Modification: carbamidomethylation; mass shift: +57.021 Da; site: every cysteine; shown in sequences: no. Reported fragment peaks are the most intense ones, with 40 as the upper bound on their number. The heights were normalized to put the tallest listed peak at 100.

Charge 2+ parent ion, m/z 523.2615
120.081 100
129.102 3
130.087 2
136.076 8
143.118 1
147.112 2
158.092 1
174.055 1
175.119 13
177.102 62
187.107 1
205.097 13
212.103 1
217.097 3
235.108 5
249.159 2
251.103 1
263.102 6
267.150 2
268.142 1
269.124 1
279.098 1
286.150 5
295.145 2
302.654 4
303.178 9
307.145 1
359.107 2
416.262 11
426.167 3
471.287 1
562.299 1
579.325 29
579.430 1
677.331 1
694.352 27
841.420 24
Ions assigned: [(175.119, "y(1)"), (303.178, "y(2)"), (416.262, "y(3)"), (579.325, "y(4)"), (694.352, "y(5)"), (841.420, "y(6)"), (205.097, "b(2)"), (158.092, "y(1)-NH3"), (286.150, "y(2)-NH3"), (562.299, "y(4)-NH3"), (677.331, "y(5)-NH3"), (177.102, "a(2)"), (235.108, "internal FD-CO"), (251.103, "internal DY-CO"), (263.102, "internal FD"), (267.150, "internal FF-CO"), (279.098, "internal DY"), (295.145, "internal FF"), (426.167, "internal FDY"), (120.081, "imm. F"), (136.076, "imm. Y")]
Top candidate: GFFDYIQR (near certain, 99%)
Mods: none
Theoretical neutral mass: 1044.5029 Da
Error: +5.3 ppm
Explained intensity: 92%
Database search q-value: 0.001
Order not fixed by the main ion series: G1-F2

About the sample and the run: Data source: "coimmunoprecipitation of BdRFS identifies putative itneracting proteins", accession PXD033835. Derived from Brachypodium distachyon. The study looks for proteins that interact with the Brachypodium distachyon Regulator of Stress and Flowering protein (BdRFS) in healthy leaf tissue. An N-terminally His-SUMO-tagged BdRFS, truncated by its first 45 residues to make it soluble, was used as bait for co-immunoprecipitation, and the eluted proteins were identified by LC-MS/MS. Sample conditions: material: leaf; health: healthy; extract: co-immunoprecipitation eluate, in-gel trypsin digest. Proteins were digested with trypsin. Note that the data were acquired on Q Exactive HF with HCD fragmentation.